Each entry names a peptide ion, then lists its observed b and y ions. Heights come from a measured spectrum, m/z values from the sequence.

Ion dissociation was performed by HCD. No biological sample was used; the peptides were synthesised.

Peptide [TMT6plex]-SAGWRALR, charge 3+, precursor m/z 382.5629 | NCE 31
175.119; 759 [y1],
180.124; 20 [y3^2],
258.174; 20 [y4^2],
288.203; 190 [y2],
317.202; 160 [b1],
351.214; 40 [y5^2],
359.240; 689 [y3],
379.725; 90 [y6^2],
388.239; 310 [b2],
394.224; 480 [b5^2],
415.243; 170 [y7^2],
429.743; 310 [b6^2],
445.261; 999 [b3],
486.285; 390 [b7^2],
515.341; 10 [y4],
631.340; 150 [b4],
758.442; 10 [y6],
787.441; 30 [b5],
829.479; 10 [y7]

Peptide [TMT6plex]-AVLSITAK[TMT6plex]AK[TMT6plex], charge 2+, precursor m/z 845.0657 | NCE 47
301.207; 999 [b1],
376.276; 689 [y1],
400.276; 669 [b2],
447.313; 160 [y2],
513.360; 340 [b3],
600.392; 340 [b4],
713.476; 70 [b5],
804.571; 70 [y3],
814.524; 60 [b6],
875.608; 40 [y4],
885.561; 20 [b7],
976.656; 50 [y5],
1176.772; 20 [y7]

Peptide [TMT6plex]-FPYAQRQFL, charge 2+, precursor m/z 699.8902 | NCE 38
132.102; 51 [y1],
279.170; 90 [y2],
377.239; 999 [b1],
407.229; 13 [y3],
474.291; 51 [b2],
496.779; 282 [b6^2],
511.775; 38 [y8^2],
560.809; 77 [b7^2],
563.330; 51 [y4],
634.343; 51 [b8^2],
637.355; 243 [b3],
708.392; 256 [b4],
762.426; 77 [y6],
836.450; 115 [b5],
925.489; 77 [y7],
992.552; 13 [b6],
1022.542; 858 [y8]

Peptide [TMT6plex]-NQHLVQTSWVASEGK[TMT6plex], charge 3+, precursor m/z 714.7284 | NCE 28
305.169; 158 [b3^2],
361.711; 256 [b4^2],
376.276; 122 [y1],
411.245; 171 [b5^2],
433.297; 402 [y2],
472.272; 37 [b2],
475.274; 353 [b6^2],
525.798; 195 [b7^2],
562.340; 207 [y3],
569.314; 256 [b8^2],
609.331; 134 [b3],
649.372; 621 [y4],
662.354; 183 [b9^2],
711.888; 219 [b10^2],
720.409; 999 [y5],
722.415; 171 [b4],
747.407; 146 [b11^2],
790.923; 24 [b12^2],
819.477; 329 [y6],
821.483; 171 [b5],
949.542; 61 [b6],
1005.557; 97 [y7],
1092.589; 61 [y8],
1137.621; 24 [b8],
1193.636; 37 [y9],
1321.695; 12 [y10]

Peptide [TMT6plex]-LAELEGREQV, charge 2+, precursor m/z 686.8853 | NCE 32
118.086; 30 [y1],
246.145; 110 [y2],
343.254; 939 [b1],
375.187; 30 [y3],
414.291; 480 [b2],
499.795; 559 [b7^2],
543.334; 639 [b3],
564.317; 400 [b8^2],
588.310; 999 [y5],
628.346; 659 [b9^2],
656.418; 450 [b4],
717.353; 170 [y6],
785.461; 959 [b5],
830.437; 380 [y7],
842.482; 140 [b6],
959.479; 300 [y8],
1030.516; 749 [y9]

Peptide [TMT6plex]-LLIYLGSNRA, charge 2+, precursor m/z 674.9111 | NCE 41
343.254; 999 [b1],
456.338; 709 [b2],
504.252; 80 [y5],
569.422; 579 [b3],
617.337; 80 [y6],
732.486; 370 [b4],
780.400; 180 [y7],
845.570; 100 [b5],
893.484; 150 [y8],
902.591; 40 [b6],
1006.568; 270 [y9],
1103.666; 70 [b8]

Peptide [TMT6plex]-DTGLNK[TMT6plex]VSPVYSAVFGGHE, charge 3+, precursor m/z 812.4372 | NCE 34
148.060; 50 [y1],
285.119; 949 [y2],
342.141; 260 [y3],
345.197; 430 [b1],
399.162; 529 [y4],
446.245; 50 [b2],
503.266; 70 [b3],
544.329; 350 [b6^2],
546.231; 430 [y5],
593.863; 589 [b7^2],
616.350; 120 [b4],
637.379; 939 [b8^2],
645.299; 100 [y6],
685.906; 100 [b9^2],
716.336; 70 [y7],
730.393; 100 [b5],
735.440; 809 [b10^2],
816.972; 619 [b11^2],
860.488; 719 [b12^2],
896.006; 999 [b13^2],
945.540; 639 [b14^2],
1019.075; 160 [b15^2],
1047.585; 200 [b16^2],
1076.096; 160 [b17^2],
1162.553; 70 [y11],
1186.720; 70 [b7]

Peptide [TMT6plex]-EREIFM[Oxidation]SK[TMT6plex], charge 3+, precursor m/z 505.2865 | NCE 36
232.158; 16 [y2^2],
258.161; 187 [b2^2],
305.675; 16 [y3^2],
322.682; 390 [b3^2],
359.213; 94 [b1],
376.276; 531 [y1],
379.224; 140 [b4^2],
452.758; 187 [b5^2],
463.308; 999 [y2],
500.273; 500 [y6^2],
526.276; 31 [b6^2],
578.323; 31 [y7^2],
610.343; 203 [y3],
644.357; 62 [b3],
757.441; 125 [b4],
870.496; 31 [y5],
904.509; 78 [b5]

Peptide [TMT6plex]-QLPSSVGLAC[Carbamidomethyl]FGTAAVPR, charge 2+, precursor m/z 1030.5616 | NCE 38
175.119; 40 [y1],
272.172; 130 [y2],
358.229; 999 [b1],
371.240; 30 [y3],
442.277; 20 [y4],
471.313; 440 [b2],
513.314; 40 [y5],
568.366; 10 [b3],
614.362; 10 [y6],
655.398; 30 [b4],
671.383; 40 [y7],
742.430; 50 [b5],
818.452; 30 [y8],
841.498; 50 [b6],
898.520; 60 [b7],
978.483; 30 [y9],
1011.604; 40 [b8],
1049.520; 50 [y10],
1082.641; 40 [b9],
1162.604; 20 [y11],
1219.625; 90 [y12],
1242.671; 10 [b10],
1318.694; 30 [y13],
1405.726; 20 [y14],
1492.758; 20 [y15],
1589.810; 180 [y16],
1702.895; 30 [y17]

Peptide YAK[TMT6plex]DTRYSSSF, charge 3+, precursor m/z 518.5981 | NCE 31
166.086; 639 [y1],
235.108; 90 [b2],
253.118; 160 [y2],
482.774; 80 [b6^2],
564.306; 40 [b7^2],
592.366; 40 [b3],
607.822; 200 [b8^2],
651.338; 559 [b9^2],
660.343; 300 [y9^2],
694.854; 999 [b10^2],
695.862; 290 [y10^2],
707.393; 470 [b4],
746.347; 40 [y6],
847.394; 130 [y7],
962.421; 100 [y8]

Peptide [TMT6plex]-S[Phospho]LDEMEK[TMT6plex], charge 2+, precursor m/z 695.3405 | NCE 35
376.276; 999 [y1],
397.169; 280 [b1],
505.318; 330 [y2],
625.280; 180 [b3],
636.359; 360 [y3],
754.322; 80 [b4],
765.401; 609 [y4],
880.428; 240 [y5],
993.512; 190 [y6]